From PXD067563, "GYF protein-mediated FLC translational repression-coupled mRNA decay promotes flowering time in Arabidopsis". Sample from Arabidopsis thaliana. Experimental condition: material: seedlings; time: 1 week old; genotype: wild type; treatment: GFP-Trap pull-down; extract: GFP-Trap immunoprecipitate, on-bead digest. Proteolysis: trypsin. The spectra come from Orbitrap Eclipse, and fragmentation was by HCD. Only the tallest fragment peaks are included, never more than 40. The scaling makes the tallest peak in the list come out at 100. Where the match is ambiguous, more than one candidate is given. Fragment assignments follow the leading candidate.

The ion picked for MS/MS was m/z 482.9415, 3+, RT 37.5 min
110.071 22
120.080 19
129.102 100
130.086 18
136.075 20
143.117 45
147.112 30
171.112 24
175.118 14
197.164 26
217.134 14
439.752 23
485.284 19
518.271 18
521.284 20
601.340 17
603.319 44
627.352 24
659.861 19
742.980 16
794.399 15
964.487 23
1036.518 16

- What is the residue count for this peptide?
  Peptide length = 13 residues.

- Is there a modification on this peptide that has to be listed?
  No, none to report.

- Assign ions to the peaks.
  147.112 [y1+ +K], 627.352 [y5+], 964.487 [y8+ +AEH], 518.271 [y9++ +A], 603.319 [y11++ +GI], 659.861 [y12++ +I], 129.102 [y1-H2O+], 130.086 [y1-NH3+], 143.117 [IG-CO internal], 171.112 [IG internal], 110.071 [H immonium], 120.080 [F immonium], 136.075 [Y immonium]

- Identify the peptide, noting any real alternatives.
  {"KIGIAAEHGYFLK": 0.99}

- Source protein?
  Probable alpha,alpha-trehalose-phosphate synthase [UDP-forming] 7 (TPS7, Q9LMI0), residues 645 to 657.

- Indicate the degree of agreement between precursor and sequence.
  theoretical_mz=482.9416; error=-0.3 ppm.

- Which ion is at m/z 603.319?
  The m/z 603.319 peak is y11++, meaning the last 11 residues (GIAAEHGYFLK), charge 2+.

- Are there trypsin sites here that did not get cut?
  The number of missed sites is 1: after K1.